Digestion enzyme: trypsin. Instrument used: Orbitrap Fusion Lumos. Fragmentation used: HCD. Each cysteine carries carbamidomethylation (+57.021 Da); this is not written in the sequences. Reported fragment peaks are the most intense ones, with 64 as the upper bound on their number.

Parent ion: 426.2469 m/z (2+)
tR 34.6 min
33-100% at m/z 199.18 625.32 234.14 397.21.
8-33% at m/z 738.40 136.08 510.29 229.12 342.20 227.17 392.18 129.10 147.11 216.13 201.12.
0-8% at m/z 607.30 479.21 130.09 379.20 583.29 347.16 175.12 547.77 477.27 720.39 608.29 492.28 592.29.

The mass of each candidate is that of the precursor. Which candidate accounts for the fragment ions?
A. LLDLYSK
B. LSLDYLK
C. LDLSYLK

Option A, LLDLYSK. The b and y ion matches total 8 for A, 4 for B and 6 for C.

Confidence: 99%
Ions assigned: 129.10 is y1-H2O, 130.09 is y1-NH3, 136.08 is imm Y, 147.11 is y1, 199.18 is a2, 201.12 is internal LD-CO, 216.13 is y2-H2O, 227.17 is b2, 229.12 is internal LD, 234.14 is y2, 342.20 is b3, 379.20 is y3-H2O, 392.18 is internal DLY, 397.21 is y3, 479.21 is internal DLYS, 492.28 is y4-H2O, 510.29 is y4, 607.30 is y5-H2O, 608.29 is y5-NH3, 625.32 is y5, 720.39 is y6-H2O, 738.40 is y6